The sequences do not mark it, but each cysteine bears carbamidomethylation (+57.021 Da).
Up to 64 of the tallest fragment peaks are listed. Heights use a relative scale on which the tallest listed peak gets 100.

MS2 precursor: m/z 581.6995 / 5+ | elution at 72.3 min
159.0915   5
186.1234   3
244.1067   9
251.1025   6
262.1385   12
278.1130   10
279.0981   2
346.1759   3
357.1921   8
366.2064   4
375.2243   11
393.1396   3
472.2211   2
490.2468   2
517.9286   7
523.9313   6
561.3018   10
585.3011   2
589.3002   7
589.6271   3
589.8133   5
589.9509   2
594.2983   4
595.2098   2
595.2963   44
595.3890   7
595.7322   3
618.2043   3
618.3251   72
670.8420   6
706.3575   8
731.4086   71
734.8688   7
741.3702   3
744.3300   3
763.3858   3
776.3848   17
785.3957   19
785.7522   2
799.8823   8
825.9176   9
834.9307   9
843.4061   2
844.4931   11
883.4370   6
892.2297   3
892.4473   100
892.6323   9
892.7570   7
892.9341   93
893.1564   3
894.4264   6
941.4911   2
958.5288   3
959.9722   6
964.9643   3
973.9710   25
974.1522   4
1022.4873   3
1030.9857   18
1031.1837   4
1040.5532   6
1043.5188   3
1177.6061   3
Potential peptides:
* GKAEAHFSLVHYAGTVDYNIIGWLDK [0.99]
Chemical formula: C135H198N34O38
Calculated monoisotopic mass: 2903.4606 Da
Explained intensity: 74%
Backbone bonds with an ion: 20 of 25
From protein: Myosin-4 (Myh4, Q5SX39)
Taxon: Mus musculus
Measured neutral mass: 2903.461 Da
Explained peaks: 262.1385 -> y2; 375.2243 -> y3; 561.3018 -> y4; 618.3251 -> y5; 731.4086 -> y6; 366.2064 -> y6^2; 844.4931 -> y7; 958.5288 -> y8; 883.4370 -> y23^3; 186.1234 -> b2; 594.2983 -> b6; 741.3702 -> b7; 941.4911 -> b9; 1040.5532 -> b10; 1177.6061 -> b11; 589.3002 -> b11^2; 670.8420 -> b12^2; 706.3575 -> b13^2; 734.8688 -> b14^2; 490.2468 -> b14^3; 785.3957 -> b15^2; 523.9313 -> b15^3; 834.9307 -> b16^2; 892.4473 -> b17^2; 595.2963 -> b17^3; 973.9710 -> b18^2; 1030.9857 -> b19^2; 776.3848 -> b15-18^2; 825.9176 -> b16-18^2; 964.9643 -> b18-18^2; 1022.4873 -> b19-17^2; 244.1067 -> internal-GW; 251.1025 -> internal-DY-28; 278.1130 -> internal-YN; 279.0981 -> internal-DY; 357.1921 -> internal-IGW; 393.1396 -> internal-DYN; 472.2211 -> internal-GWLD; 159.0915 -> imm W

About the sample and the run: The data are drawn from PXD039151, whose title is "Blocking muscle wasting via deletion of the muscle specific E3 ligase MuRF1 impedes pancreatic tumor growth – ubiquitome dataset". The sample material stems from Mus musculus. Conditions of this sample: material: tibialis anterior muscle (pooled); extract: diGly (K-ε-GG) ubiquitin remnant peptide enrichment. For digestion, trypsin was used. Spectra from Orbitrap Fusion Lumos, fragmentation method HCD.